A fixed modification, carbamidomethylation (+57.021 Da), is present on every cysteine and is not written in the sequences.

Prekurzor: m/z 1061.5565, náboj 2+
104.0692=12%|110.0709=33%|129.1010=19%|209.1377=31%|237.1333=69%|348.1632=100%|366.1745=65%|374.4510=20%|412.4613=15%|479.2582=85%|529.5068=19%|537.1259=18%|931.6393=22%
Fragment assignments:
- 110.0709: imm. H
- 129.1010: y1-H2O+
- 209.1377: a2+
- 237.1333: b2+
- 348.1632: b3-H2O+
- 366.1745: b3+
- 479.2582: b4+
Best hit: HVEIPEQVVQVNDEIFVK
Confidence: toss-up, 60%
Other candidates: none found
Precursor neutral mass: 2121.098 Da

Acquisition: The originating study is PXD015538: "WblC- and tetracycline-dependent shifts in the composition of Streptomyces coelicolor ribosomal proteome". Origin (species): Streptomyces coelicolor A3(2). Recorded for this sample: strain: A3(2); material: 70S ribosome fraction; genotype: wild type; treatment: untreated. Digestion enzyme: trypsin. Setup: Q Exactive, HCD.